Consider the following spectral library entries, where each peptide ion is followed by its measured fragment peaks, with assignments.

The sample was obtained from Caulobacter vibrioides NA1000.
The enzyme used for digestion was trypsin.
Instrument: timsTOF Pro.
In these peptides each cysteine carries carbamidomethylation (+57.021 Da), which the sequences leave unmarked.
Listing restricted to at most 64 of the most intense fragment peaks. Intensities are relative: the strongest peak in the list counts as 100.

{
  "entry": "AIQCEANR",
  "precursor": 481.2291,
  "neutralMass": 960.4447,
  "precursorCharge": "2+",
  "ms2": {"225.120": 2,"236.143": 1,"269.161": 2,"272.065": 5,"272.132": [7, "y2-NH3"],"289.156": 5,"310.105": 1,"311.182": 1,"325.641": 2,"329.082": 2,"343.168": [3, "y3-NH3"],"343.179": 1,"347.130": 2,"360.203": [39, "y3"],"360.652": 1,"361.118": [4, "CEA internal"],"361.191": 2,"363.135": 3,"369.217": 2,"371.798": 2,"372.130": 2,"373.155": 1,"374.205": 2,"379.703": 2,"382.209": 1,"400.127": [2, "QCE-H2O internal"],"401.113": 4,"407.110": 2,"418.140": [4, "QCE internal"],"430.174": 2,"435.623": 3,"446.713": 2,"454.208": 3,"455.201": [1, "b4-H2O"],"463.186": 2,"471.162": 2,"471.226": [14, "y4-H2O"],"472.152": 5,"472.215": [7, "y4-NH3"],"472.727": 4,"475.158": [2, "CEAN internal"],"489.204": 2,"489.240": [39, "y4"],"585.196": 2,"614.238": 2,"615.220": 2,"631.260": [5, "y5-H2O"],"632.242": [5, "y5-NH3"],"649.273": [95, "y5"],"651.247": 3,"743.287": 5,"743.417": 2,"759.318": [33, "y6-H2O"],"759.324": 9,"760.302": [33, "y6-NH3"],"768.430": 2,"777.331": [100, "y6"],"777.334": 6,"789.363": 2,"814.385": 6,"890.413": [2, "y7"],"892.366": 3,"943.416": 5,"962.460": 4}
}
Assignment confidence: firm

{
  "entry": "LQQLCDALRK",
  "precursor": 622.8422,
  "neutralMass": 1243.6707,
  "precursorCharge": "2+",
  "ms2": {"239.112": 2,"242.148": [7, "b2"],"245.074": 3,"247.141": 3,"275.124": 3,"279.092": 3,"300.168": 5,"330.166": 3,"333.156": 2,"370.207": [7, "b3"],"376.194": 4,"428.194": 3,"437.237": 6,"455.177": 2,"461.192": 3,"480.775": 3,"484.293": 3,"487.341": [4, "y4"],"494.766": 4,"502.272": [9, "y8++"],"523.231": 3,"548.786": 4,"549.289": 5,"549.777": 5,"550.751": 8,"551.250": 8,"557.296": [5, "y9-H2O++"],"567.238": 2,"567.254": 3,"570.227": 4,"574.281": 5,"582.314": 3,"588.251": 3,"601.275": 4,"602.360": [6, "y5"],"614.329": [7, "precursor-NH3++"],"615.277": 5,"634.301": 7,"664.288": 2,"675.336": 7,"745.357": [3, "y6-NH3"],"762.384": 12,"762.396": [12, "y6"],"770.388": 4,"794.412": 13,"801.317": 6,"822.406": 6,"875.443": 5,"875.474": [35, "y7"],"884.457": 5,"947.407": 4,"985.486": 8,"985.512": [8, "y8-H2O"],"986.425": 4,"986.499": [12, "y8-NH3"],"1003.533": [28, "y8"],"1009.498": 5,"1100.478": 3,"1114.576": [18, "y9-NH3"],"1131.599": [12, "y9"],"1209.645": 16,"1244.604": 6,"1244.678": [100, "precursor"],"1246.561": 6}
}
Assignment confidence: firm

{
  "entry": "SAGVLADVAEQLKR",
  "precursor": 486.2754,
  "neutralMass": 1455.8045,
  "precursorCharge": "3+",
  "ms2": {"263.676": 9,"267.158": 10,"287.168": 11,"300.152": 8,"317.638": 7,"338.138": 7,"338.645": 13,"339.636": 9,"342.221": 8,"343.127": 11,"354.212": 7,"360.199": 30,"369.213": 8,"372.724": [9, "y6++"],"407.659": 11,"415.143": 7,"417.295": 6,"450.241": 7,"452.144": 7,"460.929": 10,"506.789": 8,"510.260": 7,"512.179": 7,"515.291": [28, "y9++"],"515.790": 44,"524.179": 9,"526.349": [7, "y4-H2O"],"542.814": 10,"546.259": 60,"555.237": 8,"563.323": [8, "y10-NH3++"],"571.826": [18, "y10++"],"572.335": 60,"576.171": 6,"577.323": 8,"586.844": 13,"590.248": 7,"621.362": [8, "y11++"],"622.850": 7,"641.355": [7, "y12-NH3++"],"649.833": 11,"661.291": 73,"673.392": [49, "y5"],"685.237": 7,"685.395": [8, "y13++"],"693.298": 7,"694.275": 7,"703.258": 7,"730.306": 7,"744.433": [85, "y6"],"773.301": 7,"790.332": 42,"843.507": [16, "y7"],"844.492": 12,"859.354": 12,"877.361": 100,"877.400": 9,"887.364": 7,"932.372": 7,"958.506": 11,"958.536": [50, "y8"],"971.368": 13,"1029.568": [20, "y9"],"1030.592": 8}
}
Assignment confidence: firm